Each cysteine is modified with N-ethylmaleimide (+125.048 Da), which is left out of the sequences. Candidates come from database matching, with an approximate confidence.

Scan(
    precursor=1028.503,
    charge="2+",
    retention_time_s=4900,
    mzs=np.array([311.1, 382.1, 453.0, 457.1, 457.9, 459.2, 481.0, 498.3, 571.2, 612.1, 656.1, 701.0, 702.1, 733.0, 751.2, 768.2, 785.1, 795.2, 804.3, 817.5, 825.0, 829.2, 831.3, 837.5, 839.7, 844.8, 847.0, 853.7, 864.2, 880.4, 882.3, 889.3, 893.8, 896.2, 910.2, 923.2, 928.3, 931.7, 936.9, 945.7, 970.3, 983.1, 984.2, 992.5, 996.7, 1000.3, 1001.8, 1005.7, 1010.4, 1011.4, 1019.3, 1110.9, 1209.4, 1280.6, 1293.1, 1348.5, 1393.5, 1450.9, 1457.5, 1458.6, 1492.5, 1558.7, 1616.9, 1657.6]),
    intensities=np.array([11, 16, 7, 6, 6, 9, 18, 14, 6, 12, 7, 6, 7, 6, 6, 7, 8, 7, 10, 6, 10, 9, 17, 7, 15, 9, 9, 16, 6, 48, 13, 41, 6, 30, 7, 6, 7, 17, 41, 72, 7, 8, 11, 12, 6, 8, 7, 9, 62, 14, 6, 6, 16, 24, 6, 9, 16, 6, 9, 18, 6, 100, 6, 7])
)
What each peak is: 1348.5 (y13); 1558.7 (y15); 1657.6 (y16); 498.3 (b5); 795.2 (b8); 882.3 (b9); 1492.5 (b15); 804.3 (b16^2+); 889.3 (b18^2+); 945.7 (b19^2+); 311.1 (b3-NH3); 382.1 (b4-NH3); 481.0 (b5-NH3); 880.4 (b18-H2O^2+); 936.9 (b19-H2O^2+)
Proposed sequence: QQAAVPLSSETHGGEDVAIF (99%)
Modifications: none | Formula: C89H138N24O32 | Theoretical neutral mass: 2054.9909 Da | Source protein: Alkaline phosphatase (Alpi, F8VPQ6) | Taxon: Mus musculus | Measured neutral mass: 2054.991 Da | Order not shown by the fragments: Q1-A4, P6-L7, E10-E15, V17-A18

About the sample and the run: Protein digestion was performed with trypsin. Acquisition: CID on Orbitrap Fusion Lumos. MS2 resolution: low (0.5 m/z tolerance).